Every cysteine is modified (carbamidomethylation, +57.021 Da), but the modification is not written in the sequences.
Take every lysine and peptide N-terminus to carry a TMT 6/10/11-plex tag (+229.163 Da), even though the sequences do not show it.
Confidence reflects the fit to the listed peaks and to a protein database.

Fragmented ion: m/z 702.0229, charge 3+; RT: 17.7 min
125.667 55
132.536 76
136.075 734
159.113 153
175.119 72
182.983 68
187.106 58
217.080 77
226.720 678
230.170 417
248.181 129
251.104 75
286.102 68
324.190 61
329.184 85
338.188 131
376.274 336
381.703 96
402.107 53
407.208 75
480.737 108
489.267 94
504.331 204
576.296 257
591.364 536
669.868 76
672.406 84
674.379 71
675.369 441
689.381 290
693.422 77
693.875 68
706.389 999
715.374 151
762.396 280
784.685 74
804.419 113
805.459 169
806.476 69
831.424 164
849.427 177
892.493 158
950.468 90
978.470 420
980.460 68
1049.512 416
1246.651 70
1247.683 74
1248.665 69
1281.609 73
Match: MQSVSSEAYSVN(+0.98)SQK
Chance of being right: 0.99
Modified residues: deamidation on N12
Calculated monoisotopic mass: 2103.0560 Da
Peak labels: immonium Y = 136.075, internal SV-CO = 159.113, internal SV = 187.106, internal SE = 217.080, cleaved tag = 230.170, internal YS = 251.104, y1 = 376.274, b2 = 489.267, y2 = 504.331, b3 = 576.296, y3 = 591.364, b4 = 675.369, y4 = 706.389, b5 = 762.396, y5 = 805.459, y5 iso1 = 806.476, b6-H2O = 831.424, b6 = 849.427, y6 = 892.493, a7 = 950.468, b7 = 978.470, b8 = 1049.512, b10-H2O = 1281.609

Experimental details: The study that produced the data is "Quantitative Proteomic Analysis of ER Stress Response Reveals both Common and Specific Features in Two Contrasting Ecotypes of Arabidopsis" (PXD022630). The sample originates from Arabidopsis thaliana. Sample conditions: material: whole seedlings. Enzyme: trypsin. The instrument in this experiment was Q Exactive; ions were fragmented by HCD.